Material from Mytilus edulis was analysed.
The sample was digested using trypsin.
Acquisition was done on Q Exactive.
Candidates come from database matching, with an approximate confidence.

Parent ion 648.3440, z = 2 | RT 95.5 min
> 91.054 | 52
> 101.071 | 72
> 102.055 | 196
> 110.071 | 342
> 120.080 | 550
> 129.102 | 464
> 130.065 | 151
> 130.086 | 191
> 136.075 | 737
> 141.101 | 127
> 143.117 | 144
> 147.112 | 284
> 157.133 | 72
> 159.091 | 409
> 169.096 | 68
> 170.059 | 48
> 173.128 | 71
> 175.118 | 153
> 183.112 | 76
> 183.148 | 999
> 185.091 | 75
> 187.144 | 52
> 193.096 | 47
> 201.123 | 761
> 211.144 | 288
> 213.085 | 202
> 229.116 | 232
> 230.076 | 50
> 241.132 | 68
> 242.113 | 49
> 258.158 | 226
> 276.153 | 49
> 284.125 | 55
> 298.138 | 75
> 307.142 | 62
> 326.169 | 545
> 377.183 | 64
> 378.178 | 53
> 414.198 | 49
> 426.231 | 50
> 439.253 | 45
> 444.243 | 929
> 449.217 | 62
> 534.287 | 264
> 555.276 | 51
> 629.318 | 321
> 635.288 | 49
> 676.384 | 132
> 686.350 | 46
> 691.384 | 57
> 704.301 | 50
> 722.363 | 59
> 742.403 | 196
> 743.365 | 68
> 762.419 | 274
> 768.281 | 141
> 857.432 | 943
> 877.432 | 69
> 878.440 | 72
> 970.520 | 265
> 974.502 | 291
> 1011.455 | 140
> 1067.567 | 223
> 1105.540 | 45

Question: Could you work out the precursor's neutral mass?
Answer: 1294.673 Da, calculated as (m/z − 1.00728) × 2.

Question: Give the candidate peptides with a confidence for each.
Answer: DLPIDLGQPAEK
Estimated probability: 0.99

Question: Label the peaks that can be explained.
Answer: 101.071: immonium Q; 102.055: immonium E; 129.102: y(1)-H2O; 130.086: y(1)-NH3; 141.101: internal-PA-CO; 147.112: y(1); 169.096: internal-PA; 183.148: internal-LP-CO; 201.123: a(2); 211.144: internal-LP; 229.116: b(2); 276.153: y(2); 298.138: internal-PAE; 326.169: b(3); 414.198: internal-DLGQ; 426.231: y(4)-H2O; 439.253: b(4); 444.243: y(4); 534.287: y(10)^2; 555.276: y(5)-NH3; 629.318: y(6); 742.403: y(7); 857.432: y(8); 970.520: y(9); 1067.567: y(10)

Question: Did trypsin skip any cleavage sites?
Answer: None present.

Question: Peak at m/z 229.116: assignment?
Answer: The peak at m/z 229.116 belongs to b(2), i.e. the first 2 residues (DL), charge 1+.

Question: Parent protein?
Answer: Uncharacterized protein (MEDL_10855, A0A8S3QMZ4), residues 274 to 285.